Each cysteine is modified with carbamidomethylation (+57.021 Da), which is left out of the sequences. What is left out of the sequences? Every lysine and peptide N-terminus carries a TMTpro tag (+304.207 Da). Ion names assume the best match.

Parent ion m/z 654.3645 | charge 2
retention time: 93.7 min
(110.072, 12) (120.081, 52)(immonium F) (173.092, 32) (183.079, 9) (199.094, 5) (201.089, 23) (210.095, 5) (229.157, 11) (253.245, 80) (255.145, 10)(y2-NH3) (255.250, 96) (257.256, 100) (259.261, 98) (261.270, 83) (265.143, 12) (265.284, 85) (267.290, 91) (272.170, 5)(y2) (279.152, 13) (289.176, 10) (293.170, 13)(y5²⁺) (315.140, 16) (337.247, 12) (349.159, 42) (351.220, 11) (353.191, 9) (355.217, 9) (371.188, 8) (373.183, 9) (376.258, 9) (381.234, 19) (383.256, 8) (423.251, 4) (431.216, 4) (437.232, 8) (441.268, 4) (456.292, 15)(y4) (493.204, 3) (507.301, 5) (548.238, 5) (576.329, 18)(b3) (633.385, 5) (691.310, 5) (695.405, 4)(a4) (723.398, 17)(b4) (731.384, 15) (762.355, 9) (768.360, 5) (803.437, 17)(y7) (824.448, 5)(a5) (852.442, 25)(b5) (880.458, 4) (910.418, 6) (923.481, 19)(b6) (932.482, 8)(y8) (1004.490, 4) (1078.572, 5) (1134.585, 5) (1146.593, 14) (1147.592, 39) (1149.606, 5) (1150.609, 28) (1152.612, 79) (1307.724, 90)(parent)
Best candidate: AEAFEAIPR
P(correct): 0.90
PTMs: only the fixed ones
Molecular formula: C53[13C]7H95N13[15N]2O17
Calculated mass: 1306.7206 Da
Matched intensity: 20%
Bonds covered: 7 of 8
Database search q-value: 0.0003
Neutral mass: 1306.714 Da
Stretches of unproven order: P8-R9

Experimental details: Sample: Cricetulus griseus. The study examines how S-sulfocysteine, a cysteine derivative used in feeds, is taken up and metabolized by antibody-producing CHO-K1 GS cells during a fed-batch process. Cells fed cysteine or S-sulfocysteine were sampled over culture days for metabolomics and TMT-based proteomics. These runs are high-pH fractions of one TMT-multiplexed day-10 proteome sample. Protease used: trypsin. Instrument of acquisition: timsTOF Pro.